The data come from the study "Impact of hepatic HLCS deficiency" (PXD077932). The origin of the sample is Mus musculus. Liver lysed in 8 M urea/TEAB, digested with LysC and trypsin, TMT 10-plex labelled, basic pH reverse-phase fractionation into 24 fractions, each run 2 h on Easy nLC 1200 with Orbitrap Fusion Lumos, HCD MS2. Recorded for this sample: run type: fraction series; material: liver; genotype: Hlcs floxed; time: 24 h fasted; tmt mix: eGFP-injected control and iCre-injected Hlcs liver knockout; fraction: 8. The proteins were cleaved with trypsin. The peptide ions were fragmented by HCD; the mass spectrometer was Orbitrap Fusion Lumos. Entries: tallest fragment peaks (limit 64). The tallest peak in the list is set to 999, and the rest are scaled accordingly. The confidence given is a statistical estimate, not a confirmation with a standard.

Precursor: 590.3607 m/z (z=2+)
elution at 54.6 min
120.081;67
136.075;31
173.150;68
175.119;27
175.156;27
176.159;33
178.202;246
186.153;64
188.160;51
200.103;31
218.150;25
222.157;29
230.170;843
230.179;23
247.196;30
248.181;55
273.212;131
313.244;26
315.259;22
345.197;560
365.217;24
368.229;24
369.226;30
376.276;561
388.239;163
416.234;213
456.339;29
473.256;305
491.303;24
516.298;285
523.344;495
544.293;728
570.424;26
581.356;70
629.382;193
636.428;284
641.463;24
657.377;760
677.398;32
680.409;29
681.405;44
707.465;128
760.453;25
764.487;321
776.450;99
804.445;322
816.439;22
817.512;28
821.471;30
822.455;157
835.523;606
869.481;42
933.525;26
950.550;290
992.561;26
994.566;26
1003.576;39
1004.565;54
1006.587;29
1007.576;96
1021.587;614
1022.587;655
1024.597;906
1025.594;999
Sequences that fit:
* (+229.16)-DAGALFK(+229.16) 99%
Modified residues: a TMT 6/10/11-plex tag on the N-terminus and a TMT 6/10/11-plex tag on K7; Molecular formula: C49[13C]8H92N10[15N]2O14; Mass error: +0.3 ppm; Explained intensity: 57%; Protein match: Caspase-7 (Casp7, P97864); Residues: 93-99; Organism: Mus musculus; Neutral mass: 1178.707 Da; Residues the ladder does not order: none
Ion assignments:
376.276: y_1 +K(+229.16)
523.344: y_2 +F
636.428: y_3 +L
707.465: y_4 +A
764.487: y_5 +G
835.523: y_6 +A
345.197: b_1 +(+229.16)-D
416.234: b_2 +A
473.256: b_3 +G
544.293: b_4 +A
657.377: b_5 +L
804.445: b_6 +F
388.239: a_2
516.298: a_4
629.382: a_5
776.450: a_6
581.356: prec-H2O++
200.103: internal-AGA
120.081: Imm-F
230.170: intact tag